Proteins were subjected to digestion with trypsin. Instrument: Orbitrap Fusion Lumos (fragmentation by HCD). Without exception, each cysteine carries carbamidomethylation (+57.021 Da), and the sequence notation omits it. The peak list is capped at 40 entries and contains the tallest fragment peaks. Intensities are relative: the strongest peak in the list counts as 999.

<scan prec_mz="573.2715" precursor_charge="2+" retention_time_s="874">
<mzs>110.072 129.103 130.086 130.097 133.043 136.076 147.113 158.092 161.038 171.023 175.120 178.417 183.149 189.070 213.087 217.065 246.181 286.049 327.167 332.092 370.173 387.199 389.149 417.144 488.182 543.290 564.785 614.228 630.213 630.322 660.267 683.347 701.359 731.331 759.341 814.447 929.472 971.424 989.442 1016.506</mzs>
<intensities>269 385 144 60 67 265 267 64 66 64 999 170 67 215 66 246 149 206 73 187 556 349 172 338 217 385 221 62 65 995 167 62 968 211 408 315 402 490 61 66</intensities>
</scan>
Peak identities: 175.120 [y1], 387.199 [y3], 543.290 [y5], 630.322 [y6], 701.359 [y7], 814.447 [y8], 332.092 [b3], 660.267 [b7], 759.341 [b8], 971.424 [b10], 158.092 [y1-17], 370.173 [y3-17], 683.347 [y7-18], 217.065 [b2-18], 213.087 [int PD]
Candidates:
1) M[Oxidation]SN[Ammonia-loss]LASGVPDR | fair
Neutral mass: 1144.528 Da